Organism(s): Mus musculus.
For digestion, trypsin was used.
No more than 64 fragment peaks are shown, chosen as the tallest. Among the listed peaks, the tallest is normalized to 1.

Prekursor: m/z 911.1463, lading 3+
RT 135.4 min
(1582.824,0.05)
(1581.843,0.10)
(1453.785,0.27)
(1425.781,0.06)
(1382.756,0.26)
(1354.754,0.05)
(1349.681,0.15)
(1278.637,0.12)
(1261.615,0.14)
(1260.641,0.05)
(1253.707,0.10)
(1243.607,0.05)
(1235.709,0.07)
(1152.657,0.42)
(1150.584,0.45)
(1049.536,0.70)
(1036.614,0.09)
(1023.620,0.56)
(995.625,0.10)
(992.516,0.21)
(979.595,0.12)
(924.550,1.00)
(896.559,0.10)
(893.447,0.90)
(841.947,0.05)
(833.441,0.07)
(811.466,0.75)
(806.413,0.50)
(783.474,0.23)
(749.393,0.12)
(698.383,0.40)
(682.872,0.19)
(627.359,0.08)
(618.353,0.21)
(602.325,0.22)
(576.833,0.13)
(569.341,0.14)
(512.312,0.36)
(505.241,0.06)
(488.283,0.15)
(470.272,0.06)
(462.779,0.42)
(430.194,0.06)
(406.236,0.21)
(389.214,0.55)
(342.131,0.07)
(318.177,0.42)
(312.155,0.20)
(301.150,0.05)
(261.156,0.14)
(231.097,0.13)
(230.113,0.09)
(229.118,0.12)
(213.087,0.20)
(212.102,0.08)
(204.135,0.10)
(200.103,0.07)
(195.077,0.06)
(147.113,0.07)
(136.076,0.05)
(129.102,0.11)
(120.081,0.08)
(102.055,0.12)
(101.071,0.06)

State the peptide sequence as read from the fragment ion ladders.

Precursor (3+) at m/z 911.1463: neutral mass 2730.417 Da.

From a start of water plus a proton (19.018), the y ions read from the C-terminal end:
y1 147.113: +128.095 = K
y2 204.135: +57.022 = G
y3 261.156: +57.021 = G
y4 318.177: +57.021 = G
y5 389.214: +71.037 = A
y6 488.283: +99.069 = V
y7 602.325: +114.042 = N
y8 749.393: +147.068 = F
y9 806.413: +57.020 = G
y10 893.447: +87.034 = S
y11 992.516: +99.069 = V
y12 1049.536: +57.020 = G
y13 1150.584: +101.048 = T
y14 1278.637: +128.053 = Q
y15 1349.681: +71.044 = A
Final y -> MH+: 1381.74 = unidentified residues

With a proton (1.007) as the starting point, the b ladder from the N-terminus reads:
b 470.272: +469.265 = unidentified residues
b 569.341: +99.069 = V
b 698.383: +129.042 = E
b 811.466: +113.083 = L/I
b 924.550: +113.084 = L/I
b 1023.620: +99.070 = V
b 1152.657: +129.037 = E
b 1253.707: +101.050 = T
b 1382.756: +129.049 = E
b 1453.785: +71.029 = A
b 1581.843: +128.058 = Q

Partial sequence: (469.265 Da)VELLVETEAQTGVSGFNVAGGGK. I and L are not distinguished.

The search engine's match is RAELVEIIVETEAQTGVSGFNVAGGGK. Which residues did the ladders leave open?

RAEL weighs 469.265, for the gap of 469.265.
The whole peptide comes to 2730.419 Da, against 2730.417 measured.

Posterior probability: 0.99
Labelled peaks: 101.071 Q immonium | 102.055 E immonium | 120.081 F immonium | 129.102 y1-18 | 147.113 y1 | 200.103 internal-AQ | 204.135 y2 | 212.102 internal-QT-18 | 213.087 internal-ET-18 | 229.118 internal-VE | 230.113 internal-QT | 231.097 internal-ET | 261.156 y3 | 301.150 y4-17 | 318.177 y4 | 389.214 y5 | 406.236 b7^2 | 430.194 internal-TEAQ | 462.779 b8^2 | 470.272 b4 | 488.283 y6 | 512.312 b9^2 | 569.341 b5 | 576.833 b10^2 | 602.325 y7 | 618.353 b11-18^2 | 627.359 b11^2 | 682.872 b12-18^2 | 698.383 b6 | 749.393 y8 | 783.474 a7 | 806.413 y9 | 811.466 b7 | 833.441 b15-17^2 | 841.947 b15^2 | 893.447 y10 | 896.559 a8 | 924.550 b8 | 992.516 y11 | 995.625 a9 | 1023.620 b9 | 1049.536 y12 | 1150.584 y13 | 1152.657 b10 | 1235.709 b11-18 | 1253.707 b11 | 1260.641 y14-18 | 1261.615 y14-17 | 1278.637 y14 | 1349.681 y15 | 1354.754 a12 | 1382.756 b12 | 1453.785 b13 | 1581.843 b14